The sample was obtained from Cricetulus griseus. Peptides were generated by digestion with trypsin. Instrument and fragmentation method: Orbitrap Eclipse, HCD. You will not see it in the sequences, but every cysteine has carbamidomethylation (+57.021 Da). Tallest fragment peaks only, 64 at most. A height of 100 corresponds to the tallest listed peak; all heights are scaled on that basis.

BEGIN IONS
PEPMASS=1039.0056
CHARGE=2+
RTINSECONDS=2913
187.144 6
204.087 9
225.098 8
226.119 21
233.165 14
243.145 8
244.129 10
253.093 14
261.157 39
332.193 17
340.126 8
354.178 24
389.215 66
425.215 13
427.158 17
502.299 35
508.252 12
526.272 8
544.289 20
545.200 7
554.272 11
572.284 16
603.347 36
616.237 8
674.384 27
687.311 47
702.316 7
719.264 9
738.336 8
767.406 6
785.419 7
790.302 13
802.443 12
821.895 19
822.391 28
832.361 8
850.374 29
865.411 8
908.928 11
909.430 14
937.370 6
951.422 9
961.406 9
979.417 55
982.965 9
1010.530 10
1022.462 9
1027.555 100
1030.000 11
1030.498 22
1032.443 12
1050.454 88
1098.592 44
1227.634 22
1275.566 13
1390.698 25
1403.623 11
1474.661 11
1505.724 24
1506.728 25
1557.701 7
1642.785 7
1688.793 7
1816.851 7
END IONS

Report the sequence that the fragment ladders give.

Since the precursor at m/z 1039.0056 has charge 2+, its neutral mass is 2075.997 Da.

y series read C-terminus first; origin at water plus a proton (19.018):
y? 332.193: +313.175 = an open gap
y? 389.215: +57.022 = G
y? 502.299: +113.084 = L/I
y? 603.347: +101.048 = T
y? 674.384: +71.037 = A
y? 802.443: +128.059 = Q
y? 1027.555: +225.112 = a mass that would fit P + Q
y? 1098.592: +71.037 = A
y? 1227.634: +129.042 = E
y? 1390.698: +163.064 = Y
y? 1505.724: +115.026 = D
y? 1642.785: +137.061 = H
Subtracting the last y ion from MH+: 434.22 = an open gap

Here is the b series, read from the N-terminus and starting from a proton (1.007):
b2 261.157: +260.150 = a mass that would fit F + L/I
b? 572.284: +311.127 = an open gap
b? 687.311: +115.027 = D
b? 850.374: +163.063 = Y
b? 979.417: +129.043 = E
b? 1050.454: +71.037 = A
b? 1275.566: +225.112 = a mass that would fit P + Q
b? 1403.623: +128.057 = Q
b? 1474.661: +71.038 = A
b? 1688.793: +214.132 = a mass that would fit L/I + T
b? 1816.851: +128.058 = a mass that would fit Q, or A + G
From the end of the b ladder to the whole peptide (MH+, less water): 242.14 = a mass that would fit E + L/I, or K + N

Across the two ladders, b 261.157 to the complement of y 1642.785: 174.07 = maybe S + S
Across the two ladders, b 1816.851 to the complement of y 332.193: 71.03 = A

Combined: {260.150}{174.07}HDYEA{225.112}QATLGA{242.14}. These steps give only the mass of each gap. Leu and Ile weigh the same, so both are written L.

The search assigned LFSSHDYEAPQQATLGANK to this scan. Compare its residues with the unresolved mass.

260.150 Da is LF, whose residues add up to 260.152.
174.07 Da is SS, whose residues add up to 174.064.
225.112 Da is PQ, whose residues add up to 225.111.
242.14 Da is NK, whose residues add up to 242.138.
Total: 2075.991 Da calculated, 2075.997 Da from the precursor.

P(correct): 99%
Annotated peaks:
* 332.19 = y3
* 389.22 = y4
* 502.30 = y5
* 603.35 = y6
* 674.38 = y7
* 802.44 = y8
* 1027.56 = y10
* 1098.59 = y11
* 1227.63 = y12
* 1390.70 = y13
* 1505.72 = y14
* 1642.79 = y15
* 821.90 = y15²⁺
* 865.41 = y16²⁺
* 261.16 = b2
* 572.28 = b5
* 687.31 = b6
* 850.37 = b7
* 979.42 = b8
* 1050.45 = b9
* 1275.57 = b11
* 1403.62 = b12
* 702.32 = b12²⁺
* 1474.66 = b13
* 1688.79 = b15
* 1816.85 = b17
* 908.93 = b17²⁺
* 243.15 = y2-H2O
* 244.13 = y2-NH3
* 785.42 = y8-NH3
* 1010.53 = y10-NH3
* 554.27 = b5-H2O
* 832.36 = b7-H2O
* 961.41 = b8-H2O
* 1032.44 = b9-H2O
* 1557.70 = b14-H2O
* 233.17 = a2
* 544.29 = a5
* 951.42 = a8
* 1022.46 = a9
* 1030.00 = precursor-H2O²⁺
* 1030.50 = precursor-NH3²⁺
* 225.10 = int(SH)
* 226.12 = int(PQ)
* 253.09 = int(HD)
* 340.13 = int(SHD)
* 354.18 = int(PQQ)
* 425.22 = int(APQQ)
* 427.16 = int(SSHD)
* 545.20 = int(HDYE)
* 822.39 = y15²⁺+i
* 909.43 = b17²⁺+i
* 1506.73 = y14+i